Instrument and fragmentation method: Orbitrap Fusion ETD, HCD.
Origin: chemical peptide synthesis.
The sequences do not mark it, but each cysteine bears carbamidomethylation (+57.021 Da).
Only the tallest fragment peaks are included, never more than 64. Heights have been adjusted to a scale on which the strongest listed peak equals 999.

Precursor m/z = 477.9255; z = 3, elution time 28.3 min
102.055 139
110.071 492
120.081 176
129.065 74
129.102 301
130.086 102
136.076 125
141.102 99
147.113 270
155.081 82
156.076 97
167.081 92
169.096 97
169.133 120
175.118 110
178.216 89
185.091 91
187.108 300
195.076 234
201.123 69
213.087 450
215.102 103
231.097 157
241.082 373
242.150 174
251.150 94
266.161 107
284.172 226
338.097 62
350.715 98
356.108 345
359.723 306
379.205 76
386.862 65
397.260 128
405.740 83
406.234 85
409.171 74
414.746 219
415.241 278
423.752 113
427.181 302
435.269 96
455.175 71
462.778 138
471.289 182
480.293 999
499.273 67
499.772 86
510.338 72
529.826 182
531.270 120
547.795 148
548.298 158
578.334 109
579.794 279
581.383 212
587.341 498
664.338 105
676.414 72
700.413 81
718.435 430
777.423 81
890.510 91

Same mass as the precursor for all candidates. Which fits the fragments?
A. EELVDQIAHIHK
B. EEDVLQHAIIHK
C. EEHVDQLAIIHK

The answer is B. b and y ions that find a matching peak: 7 for A, 11 for B and 6 for C.

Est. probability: 99%
Peak labels:
- a1, 102.055
- imm. H, 110.071
- y1-H2O, 129.102
- y1-NH3, 130.086
- y1, 147.113
- int DV-CO, 187.108
- int DV, 215.102
- a2, 231.097
- b2-H2O, 241.082
- int LQ, 242.150
- int IH, 251.150
- y2-H2O, 266.161
- y2, 284.172
- b3-H2O, 356.108
- y6^2, 359.723
- int LQH, 379.205
- y3, 397.260
- y7-NH3^2, 415.241
- y7^2, 423.752
- int HAII, 435.269
- b4-H2O, 455.175
- y8^2, 480.293
- y4, 510.338
- y9^2, 529.826
- y10-H2O^2, 578.334
- y5, 581.383
- y10^2, 587.341
- y6, 718.435